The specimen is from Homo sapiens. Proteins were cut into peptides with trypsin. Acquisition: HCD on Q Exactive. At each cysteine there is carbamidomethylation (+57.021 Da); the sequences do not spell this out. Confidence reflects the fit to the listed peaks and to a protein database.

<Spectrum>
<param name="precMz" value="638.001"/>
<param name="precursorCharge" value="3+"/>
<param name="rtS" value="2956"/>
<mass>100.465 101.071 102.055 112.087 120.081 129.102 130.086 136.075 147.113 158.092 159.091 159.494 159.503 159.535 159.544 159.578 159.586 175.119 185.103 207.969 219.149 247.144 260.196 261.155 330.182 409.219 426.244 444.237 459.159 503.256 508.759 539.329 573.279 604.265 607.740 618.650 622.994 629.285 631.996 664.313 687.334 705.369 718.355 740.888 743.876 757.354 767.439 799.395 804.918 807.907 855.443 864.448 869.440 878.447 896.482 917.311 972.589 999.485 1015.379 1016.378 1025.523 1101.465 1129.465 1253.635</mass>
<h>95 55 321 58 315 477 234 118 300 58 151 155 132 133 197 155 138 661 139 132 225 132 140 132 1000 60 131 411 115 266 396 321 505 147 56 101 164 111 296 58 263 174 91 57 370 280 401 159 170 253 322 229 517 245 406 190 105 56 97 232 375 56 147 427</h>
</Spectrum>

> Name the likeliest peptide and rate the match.
(+27.99)-RIQLVEEELDRAQER (85%)

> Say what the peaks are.
101.071 imm(Q); 102.055 imm(E); 112.087 imm(R-NH3); 158.092 y1-NH3; 175.119 y1; 185.103 b1; 330.182 y5++; 409.219 b3-NH3; 426.244 b3; 444.237 y7++; 503.256 y4; 508.759 y8++; 539.329 b4; 573.279 y9++; 629.285 y10-NH3++; 631.996 parent-H2O+++; 687.334 y11++; 705.369 b11++; 740.888 b12++; 743.876 y12++; 757.354 y6-NH3; 767.439 b6; 799.395 y13-NH3++; 804.918 b13++; 807.907 y13++; 855.443 y14-H2O++; 864.448 y14++; 869.440 b14++; 896.482 b7; 999.485 y8-NH3; 1025.523 b8; 1253.635 b10

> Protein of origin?
Tropomyosin beta chain (TPM2, P07951), residues 91 to 105; number of other genes with the same peptide: 3.

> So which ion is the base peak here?
m/z 330.182 corresponds to y5++, i.e. the last 5 residues (RAQER), charge 2+.

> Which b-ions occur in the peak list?
b1, b3, b4, b6, b7, b8, b10, b11, b12, b13 and b14.